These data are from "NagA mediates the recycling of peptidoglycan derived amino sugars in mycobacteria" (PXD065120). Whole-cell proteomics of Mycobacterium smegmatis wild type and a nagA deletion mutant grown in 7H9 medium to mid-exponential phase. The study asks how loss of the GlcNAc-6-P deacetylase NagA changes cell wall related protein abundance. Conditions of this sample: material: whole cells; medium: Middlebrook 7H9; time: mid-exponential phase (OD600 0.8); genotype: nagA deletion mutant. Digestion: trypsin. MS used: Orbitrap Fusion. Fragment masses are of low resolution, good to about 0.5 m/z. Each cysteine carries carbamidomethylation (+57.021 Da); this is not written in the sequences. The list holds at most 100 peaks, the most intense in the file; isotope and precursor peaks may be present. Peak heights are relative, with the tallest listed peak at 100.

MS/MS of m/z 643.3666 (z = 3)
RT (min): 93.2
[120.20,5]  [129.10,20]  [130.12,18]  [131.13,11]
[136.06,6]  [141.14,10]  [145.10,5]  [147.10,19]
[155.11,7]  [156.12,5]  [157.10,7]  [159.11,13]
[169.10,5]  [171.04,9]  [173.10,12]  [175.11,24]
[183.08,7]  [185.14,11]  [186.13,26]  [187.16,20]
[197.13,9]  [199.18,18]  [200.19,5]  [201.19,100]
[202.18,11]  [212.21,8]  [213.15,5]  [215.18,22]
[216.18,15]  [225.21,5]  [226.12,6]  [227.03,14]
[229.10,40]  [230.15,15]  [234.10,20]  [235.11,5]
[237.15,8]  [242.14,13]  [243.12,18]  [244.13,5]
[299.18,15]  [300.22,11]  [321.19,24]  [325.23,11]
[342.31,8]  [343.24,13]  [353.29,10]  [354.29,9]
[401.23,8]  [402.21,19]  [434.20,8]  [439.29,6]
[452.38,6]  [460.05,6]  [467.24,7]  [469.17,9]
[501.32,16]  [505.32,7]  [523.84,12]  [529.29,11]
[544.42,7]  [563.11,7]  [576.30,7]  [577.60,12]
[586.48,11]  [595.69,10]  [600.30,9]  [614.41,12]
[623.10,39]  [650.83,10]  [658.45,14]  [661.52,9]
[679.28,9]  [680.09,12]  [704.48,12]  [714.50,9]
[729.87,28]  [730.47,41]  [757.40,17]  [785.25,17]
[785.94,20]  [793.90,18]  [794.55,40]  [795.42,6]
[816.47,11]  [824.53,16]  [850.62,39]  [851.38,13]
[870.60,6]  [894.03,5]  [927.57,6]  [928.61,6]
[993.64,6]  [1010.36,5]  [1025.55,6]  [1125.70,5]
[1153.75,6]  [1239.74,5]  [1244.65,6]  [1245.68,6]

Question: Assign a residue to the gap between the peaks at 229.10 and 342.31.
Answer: A gap of 113.21 fits leucine or isoleucine (L/I), residue mass 113.08.

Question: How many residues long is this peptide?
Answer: Length: 17 residues.

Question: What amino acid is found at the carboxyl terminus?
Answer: K, that is, lysine.

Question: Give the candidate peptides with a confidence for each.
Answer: DIIQTIPRPELFALSSK
ID confidence: confident

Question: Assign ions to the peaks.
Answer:
201.19: a2
229.10: b2
623.10: y11(2+)
850.62: y15(2+)
729.87: y13(2+)
321.19: y3
129.10: y1-H2O
234.10: y2
147.10: y1
793.90: y14(2+)
469.17: b8(2+)
679.28: y12(2+)
434.20: y4
342.31: b3
505.32: y5
1244.65: y11
452.38: b4-H2O
120.20: immonium F

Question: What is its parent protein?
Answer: NAD-specific glutamate dehydrogenase (gdh, A0R1C2), residues 334 to 350.